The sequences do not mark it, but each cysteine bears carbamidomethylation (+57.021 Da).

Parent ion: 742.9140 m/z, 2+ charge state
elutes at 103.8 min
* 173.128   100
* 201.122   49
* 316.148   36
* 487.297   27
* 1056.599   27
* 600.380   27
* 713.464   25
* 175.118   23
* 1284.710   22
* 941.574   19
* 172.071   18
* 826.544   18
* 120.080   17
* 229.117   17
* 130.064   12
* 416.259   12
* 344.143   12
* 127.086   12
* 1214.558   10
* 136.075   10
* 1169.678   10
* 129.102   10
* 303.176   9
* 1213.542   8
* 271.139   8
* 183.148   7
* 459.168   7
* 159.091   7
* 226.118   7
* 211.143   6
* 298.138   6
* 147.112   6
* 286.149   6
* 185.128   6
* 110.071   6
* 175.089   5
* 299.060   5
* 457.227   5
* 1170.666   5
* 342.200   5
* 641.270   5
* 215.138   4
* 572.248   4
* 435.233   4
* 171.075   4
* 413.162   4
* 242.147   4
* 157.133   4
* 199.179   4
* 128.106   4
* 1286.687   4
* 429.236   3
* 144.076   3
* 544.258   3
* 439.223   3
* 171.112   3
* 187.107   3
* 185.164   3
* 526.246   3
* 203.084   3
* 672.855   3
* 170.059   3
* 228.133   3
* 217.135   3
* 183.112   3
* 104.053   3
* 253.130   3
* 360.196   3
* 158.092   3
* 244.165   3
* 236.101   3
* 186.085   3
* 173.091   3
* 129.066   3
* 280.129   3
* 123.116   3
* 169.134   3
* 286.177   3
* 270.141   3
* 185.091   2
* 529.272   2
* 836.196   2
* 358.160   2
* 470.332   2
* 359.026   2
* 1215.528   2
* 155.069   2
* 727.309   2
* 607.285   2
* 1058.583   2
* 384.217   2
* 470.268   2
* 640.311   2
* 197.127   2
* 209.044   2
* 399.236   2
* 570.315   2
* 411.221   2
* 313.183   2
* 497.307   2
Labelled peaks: 175.118: y_1+ +R; 303.176: y_2+ +Q; 416.259: y_3+ +L; 487.297: y_4+ +A; 600.380: y_5+ +L; 713.464: y_6+ +L; 826.544: y_7+ +L; 941.574: y_8+ +D; 1056.599: y_9+ +D; 1169.678: y_10+ +L; 1284.710: y_11+ +D; 201.122: b_2+ +SI; 316.148: b_3+ +D; 429.236: b_4+ +L; 544.258: b_5+ +D; 158.092: y_1-NH3+; 286.149: y_2-NH3+; 399.236: y_3-NH3+; 470.268: y_4-NH3+; 183.112: b_2-H2O+; 298.138: b_3-H2O+; 411.221: b_4-H2O+; 526.246: b_5-H2O+; 641.270: b_6-H2O+; 173.128: a_2+; 157.133: internal LA-CO; 185.128: internal LA; 229.117: internal ID; 242.147: internal LQ; 313.183: internal ALQ; 342.200: internal IDL; 344.143: internal DLD; 457.227: internal IDLD; 459.168: internal DLDD
Matches:
1. SIDLDDLLLALQR, very high
Mods: none
Precursor error: -7.5 ppm
Protein: Sigma-54 dependent transcriptional regulator (atoC, A0A0K2GEN3)
Organism: Nitrospira moscoviensis

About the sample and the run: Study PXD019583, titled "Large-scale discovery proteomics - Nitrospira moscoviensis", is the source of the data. Source species: Nitrospira moscoviensis. The sample: run type: fraction series; strain: M-1; genome: NZ_CP011801.1; material: cells; medium: NOB mineral salts medium with nitrite; setting: membrane bioreactor, steady state; extract: soluble protein fraction, high pH reversed-phase fractionated; fraction: high pH fraction 6. The sample was digested using trypsin. The instrument used was Q Exactive.